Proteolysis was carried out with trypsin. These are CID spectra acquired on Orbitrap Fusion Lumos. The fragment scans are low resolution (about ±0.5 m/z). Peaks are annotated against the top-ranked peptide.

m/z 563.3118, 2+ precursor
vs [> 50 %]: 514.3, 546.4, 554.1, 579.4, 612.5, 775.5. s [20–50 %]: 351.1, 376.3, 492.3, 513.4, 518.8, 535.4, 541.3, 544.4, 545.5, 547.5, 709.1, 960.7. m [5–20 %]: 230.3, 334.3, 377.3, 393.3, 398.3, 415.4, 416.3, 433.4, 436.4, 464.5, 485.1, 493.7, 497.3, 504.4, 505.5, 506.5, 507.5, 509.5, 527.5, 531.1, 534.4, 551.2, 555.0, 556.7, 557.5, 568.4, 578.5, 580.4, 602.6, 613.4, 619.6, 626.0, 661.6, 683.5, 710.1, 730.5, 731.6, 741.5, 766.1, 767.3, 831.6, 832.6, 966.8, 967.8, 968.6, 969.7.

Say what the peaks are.
351.1 [y3 +GQM(+15.99)] | 514.3 [y4 +Y] | 513.4 [b3 +(+229.16)-VAL] | 612.5 [b4 +V] | 775.5 [b5 +Y] | 832.6 [b6 +G] | 960.7 [b7 +Q] | 554.1 [precursor-H2O(2+)]

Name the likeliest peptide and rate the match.
(+229.16)-VALVYGQM(+15.99) (almost certain, 98%)

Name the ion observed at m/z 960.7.
The signal at m/z 960.7 is annotated b7: the first 7 residues (VALVYGQ), charge 1+.

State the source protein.
ATP synthase subunit beta (atpD, Q31KS4), residues 222 to 229.

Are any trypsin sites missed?
No, none.

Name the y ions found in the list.
y3 and y4.